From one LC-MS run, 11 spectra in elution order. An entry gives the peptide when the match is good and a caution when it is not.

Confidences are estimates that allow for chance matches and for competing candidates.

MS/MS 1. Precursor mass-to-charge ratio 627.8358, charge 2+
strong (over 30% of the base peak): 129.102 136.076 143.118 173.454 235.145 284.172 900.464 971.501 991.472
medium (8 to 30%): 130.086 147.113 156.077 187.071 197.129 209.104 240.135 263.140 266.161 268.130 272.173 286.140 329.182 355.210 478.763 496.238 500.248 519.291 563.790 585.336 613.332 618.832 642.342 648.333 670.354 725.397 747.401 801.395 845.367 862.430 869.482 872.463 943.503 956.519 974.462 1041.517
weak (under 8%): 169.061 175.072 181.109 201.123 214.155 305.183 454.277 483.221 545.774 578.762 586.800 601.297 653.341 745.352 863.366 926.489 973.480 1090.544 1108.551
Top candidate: AK[Methyl]DGNIGMVAHK
Confidence in the match: probable
Precursor error: +1.6 ppm | Taxon: Fusobacterium nucleatum
Fragment ions: y(1)+ 147.113, y(2)+ 284.172, y(3)+ 355.210, y(4)+ 454.277, y(6)+ 642.342, y(9)+ 926.489, y(10)+ 1041.517, b(2)+ 214.155, b(3)+ 329.182, b(5)+ 500.248, b(6)+ 613.332, b(7)+ 670.354, b(8)+ 801.395, b(9)+ 900.464, b(10)+ 971.501, b(11)+ 1108.551, y(1)-H2O+ 129.102, y(1)-NH3+ 130.086, y(2)-H2O+ 266.161, b(2)-NH3+ 197.129, b(5)-NH3+ 483.221, b(11)-H2O+ 1090.544, b(11)-H2O++ 545.774, a(6)+ 585.336, a(9)+ 872.463, a(10)+ 943.503, parent-H2O++ 618.832

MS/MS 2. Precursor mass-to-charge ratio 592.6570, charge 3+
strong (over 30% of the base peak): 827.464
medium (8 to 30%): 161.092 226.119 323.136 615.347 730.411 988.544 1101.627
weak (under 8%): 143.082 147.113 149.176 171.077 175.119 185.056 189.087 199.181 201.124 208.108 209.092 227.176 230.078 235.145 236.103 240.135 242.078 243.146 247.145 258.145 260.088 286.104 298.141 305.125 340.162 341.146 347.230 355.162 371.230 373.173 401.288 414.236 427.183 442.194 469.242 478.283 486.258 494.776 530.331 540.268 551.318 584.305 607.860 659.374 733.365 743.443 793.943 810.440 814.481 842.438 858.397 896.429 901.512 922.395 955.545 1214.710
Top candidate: TSDGSLIISSAKPENKK picked at isotope +1
Confidence in the match: secure
Taxon: Fusobacterium nucleatum
Fragment ions: y(1)+ 147.113, y(5)+ 615.347, y(6)+ 743.443, y(7)+ 814.481, y(8)+ 901.512, y(9)+ 988.544, y(9)++ 494.776, y(10)+ 1101.627, y(10)++ 551.318, y(11)+ 1214.710, y(11)++ 607.860, y(15)++ 793.943, b(2)+ 189.087, y(9)-NH3++ 486.258, b(2)-H2O+ 171.077, b(3)-H2O+ 286.104, a(2)+ 161.092, int. GSL-H2O 240.135, int. SDG-H2O 242.078, int. GSL 258.145, int. SDG 260.088, int. PEN-H2O 323.136, int. PEN 341.146, int. GSLI 371.230, int. DGSL 373.173, int. KPEN 469.242

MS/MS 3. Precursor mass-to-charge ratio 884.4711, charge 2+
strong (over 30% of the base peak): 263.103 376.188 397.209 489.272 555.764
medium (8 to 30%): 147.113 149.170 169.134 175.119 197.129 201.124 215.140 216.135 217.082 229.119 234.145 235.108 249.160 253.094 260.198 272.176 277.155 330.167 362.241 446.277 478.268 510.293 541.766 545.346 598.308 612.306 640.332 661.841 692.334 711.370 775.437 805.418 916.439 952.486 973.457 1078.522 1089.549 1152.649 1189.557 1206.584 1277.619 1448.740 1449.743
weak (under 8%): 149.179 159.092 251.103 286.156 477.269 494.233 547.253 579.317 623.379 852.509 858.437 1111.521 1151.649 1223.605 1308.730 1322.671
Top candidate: KTGNSELAN[Deamidated]GHLVWLK
Confidence in the match: probable
Precursor error: -2.2 ppm | Taxon: Fusobacterium nucleatum
Fragment ions: y(1)+ 147.113, y(2)+ 260.198, y(3)+ 446.277, y(4)+ 545.346, y(7)+ 852.509, b(9)+ 916.439, b(10)+ 973.457, b(11)++ 555.764, b(12)+ 1223.605, b(12)++ 612.306, b(13)+ 1322.671, b(13)++ 661.841, b(11)-NH3++ 547.253, b(12)-NH3+ 1206.584, int. SEL 330.167, Imm-W 159.092

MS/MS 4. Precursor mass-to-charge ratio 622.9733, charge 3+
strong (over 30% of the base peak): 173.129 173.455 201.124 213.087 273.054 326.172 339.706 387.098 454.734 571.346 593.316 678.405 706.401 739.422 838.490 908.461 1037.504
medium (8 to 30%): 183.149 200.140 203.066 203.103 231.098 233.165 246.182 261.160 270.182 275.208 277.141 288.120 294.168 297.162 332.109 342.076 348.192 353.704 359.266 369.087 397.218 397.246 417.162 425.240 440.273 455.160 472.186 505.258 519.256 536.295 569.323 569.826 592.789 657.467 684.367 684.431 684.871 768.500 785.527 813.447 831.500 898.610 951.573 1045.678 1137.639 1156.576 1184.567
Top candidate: C[Pyro-carbamidomethyl]ENITEGEIVDAIHRK
Confidence in the match: uncertain
Fragment ions: y(3)+ 440.273, y(6)+ 739.422, y(7)+ 838.490, y(8)+ 951.573, y(10)+ 1137.639, y(10)++ 569.323, y(12)++ 684.367, b(2)+ 273.054, b(3)+ 387.098, b(3)-H2O+ 369.087, y(10)++ isotope 569.826, y(12)++ isotope 684.871

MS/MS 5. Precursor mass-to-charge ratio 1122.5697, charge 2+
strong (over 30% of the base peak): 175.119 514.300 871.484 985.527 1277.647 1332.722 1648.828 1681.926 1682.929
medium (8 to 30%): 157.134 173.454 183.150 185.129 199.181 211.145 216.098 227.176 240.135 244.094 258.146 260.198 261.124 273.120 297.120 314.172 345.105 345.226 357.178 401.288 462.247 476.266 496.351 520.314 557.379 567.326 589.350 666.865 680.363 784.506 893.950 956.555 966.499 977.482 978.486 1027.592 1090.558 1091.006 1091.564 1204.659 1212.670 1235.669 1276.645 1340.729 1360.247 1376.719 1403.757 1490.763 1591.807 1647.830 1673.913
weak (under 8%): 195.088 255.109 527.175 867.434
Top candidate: ISGLSHGTNVWLNNAQEFVR picked at isotope +2
Confidence in the match: uncertain
Next best: ISGLSHGTNVWLNN[Deamidated]AQEFVR picked at isotope +1 (outside chance); ISGLSHGTNVWLN[Deamidated]NAQEFVR picked at isotope +1 (outside chance); ISGLSHGTNVWLNNAQ[Deamidated]EFVR picked at isotope +1 (outside chance)
Deamidation and a 13C precursor both add about 1 Da.
Taxon: Fusobacterium nucleatum
Fragment ions for the leading candidate: y(1)+ 175.119, y(8)+ 977.482, y(9)+ 1090.558, y(10)+ 1276.645, y(14)+ 1647.830, b(3)+ 258.146, b(9)+ 867.434, b(10)+ 966.499, b(3)-H2O+ 240.135, y(8)+ isotope 978.486, y(9)+ isotope 1091.564, y(10)+ isotope 1277.647, y(14)+ isotope 1648.828

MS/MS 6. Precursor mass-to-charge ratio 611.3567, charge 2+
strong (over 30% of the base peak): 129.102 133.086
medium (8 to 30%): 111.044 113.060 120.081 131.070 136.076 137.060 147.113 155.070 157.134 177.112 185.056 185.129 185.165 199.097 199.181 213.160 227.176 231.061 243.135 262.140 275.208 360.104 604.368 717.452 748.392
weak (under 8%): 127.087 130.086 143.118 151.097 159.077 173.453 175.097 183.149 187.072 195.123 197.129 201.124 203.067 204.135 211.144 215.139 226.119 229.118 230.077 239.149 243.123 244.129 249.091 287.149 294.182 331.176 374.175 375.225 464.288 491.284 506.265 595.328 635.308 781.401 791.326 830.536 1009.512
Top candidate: IAVANGVMGLFK picked at isotope +2
Confidence in the match: favoured
Fragment ions: y(1)+ 147.113, y(2)+ 294.182, y(4)+ 464.288, y(5)+ 595.328, b(2)+ 185.129, y(1)-H2O+ 129.102, y(1)-NH3+ 130.086, a(2)+ 157.134, Imm-F 120.081

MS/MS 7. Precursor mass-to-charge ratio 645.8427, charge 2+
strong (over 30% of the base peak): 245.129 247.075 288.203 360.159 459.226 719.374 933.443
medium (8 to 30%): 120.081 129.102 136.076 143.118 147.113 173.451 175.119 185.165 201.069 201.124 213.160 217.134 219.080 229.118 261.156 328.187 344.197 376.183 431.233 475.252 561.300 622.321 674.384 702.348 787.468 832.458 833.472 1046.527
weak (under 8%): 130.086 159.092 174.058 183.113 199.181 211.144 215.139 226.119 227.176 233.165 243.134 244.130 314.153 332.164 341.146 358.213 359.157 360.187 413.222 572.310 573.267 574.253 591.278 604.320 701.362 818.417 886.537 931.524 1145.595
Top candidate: MDLVIPFVN[Deamidated]NK
Confidence in the match: probable
Precursor error: +1.5 ppm | Taxon: Fusobacterium nucleatum
Fragment ions: y(1)+ 147.113, y(2)+ 261.156, y(3)+ 376.183, y(4)+ 475.252, y(5)+ 622.321, y(6)+ 719.374, y(6)++ 360.187, y(7)+ 832.458, y(8)+ 931.524, b(2)+ 247.075, b(3)+ 360.159, b(4)+ 459.226, b(5)+ 572.310, y(1)-H2O+ 129.102, y(1)-NH3+ 130.086, y(2)-NH3+ 244.130, y(3)-NH3+ 359.157, y(6)-NH3+ 702.348, a(2)+ 219.080, a(3)+ 332.164, a(4)+ 431.233, int. LV-CO 185.165, int. DL-CO 201.124, int. IP 211.144, int. LV 213.160, int. PF-CO 217.134, int. DL 229.118, int. PF 245.129, int. DLV 328.187, int. PFV 344.197, int. IPF 358.213, int. PFVN[Deamidated]N 573.267, Imm-F 120.081

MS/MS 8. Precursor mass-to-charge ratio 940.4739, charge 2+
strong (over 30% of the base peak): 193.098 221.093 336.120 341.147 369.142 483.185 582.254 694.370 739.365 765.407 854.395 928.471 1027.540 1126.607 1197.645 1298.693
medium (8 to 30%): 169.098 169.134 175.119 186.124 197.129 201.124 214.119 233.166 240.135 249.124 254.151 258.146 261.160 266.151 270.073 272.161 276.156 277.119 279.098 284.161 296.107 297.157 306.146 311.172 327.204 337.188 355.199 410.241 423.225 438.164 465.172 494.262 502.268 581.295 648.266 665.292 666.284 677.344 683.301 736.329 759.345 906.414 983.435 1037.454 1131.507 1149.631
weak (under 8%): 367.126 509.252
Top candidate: DN[Ammonia-loss]GVNVTAVVYAPAFGFR
Confidence in the match: favoured
Fragment ions: y(1)+ 175.119, y(6)+ 694.370, y(7)+ 765.407, y(8)+ 928.471, y(9)+ 1027.540, y(10)+ 1126.607, y(11)+ 1197.645, y(12)+ 1298.693, b(3)+ 270.073, b(4)+ 369.142, b(5)+ 483.185, b(6)+ 582.254, b(7)+ 683.301, y(4)-NH3+ 509.252, y(6)-NH3+ 677.344, b(5)-H2O+ 465.172, b(7)-H2O+ 665.292, b(8)-H2O+ 736.329, a(4)+ 341.147, int. AP 169.098, int. VN-CO 186.124, int. VT 201.124, int. VN 214.119, int. APA 240.135, int. VTA-H2O 254.151, int. VTA 272.161

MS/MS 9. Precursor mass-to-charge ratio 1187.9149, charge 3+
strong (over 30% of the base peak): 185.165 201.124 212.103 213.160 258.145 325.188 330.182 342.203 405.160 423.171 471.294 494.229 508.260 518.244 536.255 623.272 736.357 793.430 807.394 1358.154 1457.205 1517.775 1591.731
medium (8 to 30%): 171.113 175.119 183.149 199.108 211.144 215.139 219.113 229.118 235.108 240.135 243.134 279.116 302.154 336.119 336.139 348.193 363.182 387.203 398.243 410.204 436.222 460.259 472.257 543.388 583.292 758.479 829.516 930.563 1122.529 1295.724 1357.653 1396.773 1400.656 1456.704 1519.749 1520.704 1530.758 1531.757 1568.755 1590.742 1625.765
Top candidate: ISFMGLPTPNIFAGGENFHGKYEFVALESMEK picked at isotope +1
Confidence in the match: favoured
Next best: ISFMGLPTPNIFAGGEN[Deamidated]FHGKYEFVALESMEK (outside chance)
Deamidation and a 13C precursor both add about 1 Da.
Taxon: Fusobacterium nucleatum
Fragment ions for the leading candidate: y(4)+ 494.229, y(5)+ 623.272, y(6)+ 736.357, y(7)+ 807.394, y(13)+ 1530.758, y(24)++ 1357.653, y(26)++ 1456.704, b(2)+ 201.124, b(3)+ 348.193, b(5)+ 536.255, y(2)-H2O+ 258.145, b(3)-H2O+ 330.182, b(5)-H2O+ 518.244, a(5)+ 508.260, int. MGL 302.154, int. PNI 325.188, int. FMG 336.139, int. PTPN 410.204, int. SFMG 423.171, int. PNIF 472.257, y(24)++ isotope 1358.154, y(26)++ isotope 1457.205, y(13)+ isotope 1531.757

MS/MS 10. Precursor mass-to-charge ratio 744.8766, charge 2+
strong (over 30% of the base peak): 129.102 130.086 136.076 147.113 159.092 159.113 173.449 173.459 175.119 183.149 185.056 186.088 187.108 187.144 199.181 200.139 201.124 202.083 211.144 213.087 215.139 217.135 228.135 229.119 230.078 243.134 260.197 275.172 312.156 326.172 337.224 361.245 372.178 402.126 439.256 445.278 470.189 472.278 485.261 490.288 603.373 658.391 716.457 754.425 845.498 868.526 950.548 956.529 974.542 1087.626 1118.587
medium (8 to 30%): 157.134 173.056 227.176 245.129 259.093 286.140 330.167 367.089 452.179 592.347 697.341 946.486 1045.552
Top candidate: DGNN[Deamidated]LEELIETLK
Confidence in the match: uncertain
Next best: DGN[Deamidated]NLEELIETLK (uncertain)
The fragments leave the site open.
Taxon: Fusobacterium nucleatum
Fragment ions for the leading candidate: y(1)+ 147.113, y(2)+ 260.197, y(3)+ 361.245, y(4)+ 490.288, y(5)+ 603.373, y(6)+ 716.457, y(7)+ 845.498, y(8)+ 974.542, y(9)+ 1087.626, b(2)+ 173.056, b(4)+ 402.126, y(1)-H2O+ 129.102, y(1)-NH3+ 130.086, y(4)-H2O+ 472.278, y(8)-H2O+ 956.529, int. LEE 372.178, int. LEEL 485.261

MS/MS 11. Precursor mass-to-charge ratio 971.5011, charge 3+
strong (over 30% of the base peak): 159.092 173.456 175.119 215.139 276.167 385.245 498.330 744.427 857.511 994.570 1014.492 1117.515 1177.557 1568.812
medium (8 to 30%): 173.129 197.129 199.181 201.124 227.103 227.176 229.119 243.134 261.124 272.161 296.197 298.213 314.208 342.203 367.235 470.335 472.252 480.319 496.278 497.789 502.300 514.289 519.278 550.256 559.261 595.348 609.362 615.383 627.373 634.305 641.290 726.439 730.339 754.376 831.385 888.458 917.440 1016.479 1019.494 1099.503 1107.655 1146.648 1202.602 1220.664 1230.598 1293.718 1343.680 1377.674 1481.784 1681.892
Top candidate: VRTDEETGQTIISGMGELHLEIIVDR picked at isotope +1
Confidence in the match: secure
Taxon: Fusobacterium nucleatum
Fragment ions: y(1)+ 175.119, y(4)+ 502.300, y(5)+ 615.383, y(6)+ 744.427, y(7)+ 857.511, y(8)+ 994.570, y(8)++ 497.789, y(9)+ 1107.655, y(11)+ 1293.718, y(13)+ 1481.784, y(14)+ 1568.812, y(15)+ 1681.892, b(4)+ 472.252, b(6)+ 730.339, b(7)+ 831.385, b(10)+ 1117.515, b(10)++ 559.261, b(11)+ 1230.598, b(12)+ 1343.680, b(10)-H2O+ 1099.503, b(10)-H2O++ 550.256, a(11)+ 1202.602, int. IIS-H2O 296.197, int. IIS 314.208

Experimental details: Biological source: Fusobacterium nucleatum subsp. nucleatum ATCC 23726. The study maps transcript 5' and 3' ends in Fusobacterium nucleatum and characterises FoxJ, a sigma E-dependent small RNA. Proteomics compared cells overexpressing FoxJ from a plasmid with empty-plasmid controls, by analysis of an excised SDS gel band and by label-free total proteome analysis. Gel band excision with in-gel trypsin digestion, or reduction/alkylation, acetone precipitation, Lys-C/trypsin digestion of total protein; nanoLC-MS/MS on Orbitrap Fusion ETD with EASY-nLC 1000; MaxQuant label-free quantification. Sample conditions: strain: ATCC 23726; material: cells; genome: NZ_CP028109.1. Cleaved with trypsin. Measured on Orbitrap Fusion (HCD).